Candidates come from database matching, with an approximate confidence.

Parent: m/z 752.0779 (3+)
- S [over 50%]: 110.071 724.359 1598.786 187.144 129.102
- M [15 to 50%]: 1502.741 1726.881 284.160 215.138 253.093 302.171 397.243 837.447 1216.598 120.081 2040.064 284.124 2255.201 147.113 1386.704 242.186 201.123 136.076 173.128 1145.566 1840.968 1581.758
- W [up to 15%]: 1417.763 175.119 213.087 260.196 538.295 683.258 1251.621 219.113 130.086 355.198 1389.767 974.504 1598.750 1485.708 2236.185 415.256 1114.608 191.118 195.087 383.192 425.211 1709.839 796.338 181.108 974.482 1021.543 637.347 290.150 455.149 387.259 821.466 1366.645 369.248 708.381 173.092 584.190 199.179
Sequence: TLSIIKPDAVAGNHIGEIYSR [firm]
Modifications: none; Precursor mass error: +0.1 ppm; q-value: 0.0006; Neutral mass: 2253.212 Da
Peak annotations: 110.071: Imm-H; 724.359: y(6); 1598.786: y(15); 187.144: a(2); 1726.881: y(16); 284.160: b(3)-H2O; 215.138: b(2); 302.171: b(3); 397.243: b(4)-H2O; 837.447: y(7); 1216.598: y(11); 2040.064: y(19); 284.124: int. PDA; 1386.704: y(13); 242.186: int. IK; 201.123: int. LS; 136.076: Imm-Y; 173.128: int. LS-CO; 1145.566: y(10); 1581.758: y(15)-NH3; 1417.763: b(14); 175.119: y(1); 213.087: int. PD; 538.295: y(4); 974.504: y(8); 415.256: b(4); 383.192: int. PDAV; 425.211: y(3); 1709.839: y(16)-NH3; 387.259: a(4)

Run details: Enzymatic digestion was performed using trypsin. The spectra were recorded on Q Exactive. Fragments with a clear isotope pattern were recalculated as singly charged ions.